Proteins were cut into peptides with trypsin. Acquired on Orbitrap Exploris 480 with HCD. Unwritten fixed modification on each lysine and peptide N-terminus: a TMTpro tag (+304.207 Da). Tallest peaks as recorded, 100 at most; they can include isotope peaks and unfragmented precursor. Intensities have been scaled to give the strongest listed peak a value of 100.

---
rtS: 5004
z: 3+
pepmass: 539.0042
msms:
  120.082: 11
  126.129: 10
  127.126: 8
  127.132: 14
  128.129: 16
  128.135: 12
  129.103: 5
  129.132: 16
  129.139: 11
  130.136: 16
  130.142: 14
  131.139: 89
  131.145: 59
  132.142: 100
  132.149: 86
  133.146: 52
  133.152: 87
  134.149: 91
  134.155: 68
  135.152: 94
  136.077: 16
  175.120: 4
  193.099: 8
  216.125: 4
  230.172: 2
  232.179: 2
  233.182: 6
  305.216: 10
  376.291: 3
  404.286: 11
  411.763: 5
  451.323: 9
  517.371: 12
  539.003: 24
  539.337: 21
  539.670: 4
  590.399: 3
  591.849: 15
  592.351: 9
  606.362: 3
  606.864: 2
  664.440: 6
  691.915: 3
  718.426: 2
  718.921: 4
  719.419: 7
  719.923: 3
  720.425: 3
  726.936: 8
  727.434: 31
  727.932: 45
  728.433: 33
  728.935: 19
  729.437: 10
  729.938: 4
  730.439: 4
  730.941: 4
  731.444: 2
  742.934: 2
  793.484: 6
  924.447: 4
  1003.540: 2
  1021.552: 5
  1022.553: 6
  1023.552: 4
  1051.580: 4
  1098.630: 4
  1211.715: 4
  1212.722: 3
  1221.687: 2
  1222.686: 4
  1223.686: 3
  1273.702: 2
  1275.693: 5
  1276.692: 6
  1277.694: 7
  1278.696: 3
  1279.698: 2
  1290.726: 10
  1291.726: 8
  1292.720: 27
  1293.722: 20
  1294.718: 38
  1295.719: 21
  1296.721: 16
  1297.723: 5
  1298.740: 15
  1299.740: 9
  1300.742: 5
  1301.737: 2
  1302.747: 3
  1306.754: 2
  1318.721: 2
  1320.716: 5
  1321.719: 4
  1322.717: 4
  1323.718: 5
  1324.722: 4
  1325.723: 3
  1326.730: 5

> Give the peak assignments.
120.08 imm(F), 126.13 reporter ion, 127.13 reporter ion, 127.13 reporter ion, 128.13 reporter ion, 128.14 reporter ion, 129.13 reporter ion, 129.14 reporter ion, 130.14 reporter ion, 130.14 reporter ion, 131.14 reporter ion, 131.15 reporter ion, 132.14 reporter ion, 132.15 reporter ion, 133.15 reporter ion, 133.15 reporter ion, 134.15 reporter ion, 134.16 reporter ion, 135.15 reporter ion, 305.22 tag ion, 376.29 a1, 404.29 b1, 411.76 y4^2, 451.32 y1, 517.37 b2, 539.00 parent^3, 539.34 parent^3 isotope, 539.67 parent^3 2nd isotope, 590.40 y2-NH3, 606.36 y7^2, 606.86 y7^2 isotope, 664.44 b3, 793.48 b4, 1098.63 y6, 1211.72 y7, 1212.72 y7 isotope

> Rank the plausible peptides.
VIFENTRK
Match confidence: secure, 98%
Not ruled out: n/a

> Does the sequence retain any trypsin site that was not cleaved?
After R7; 1 in total.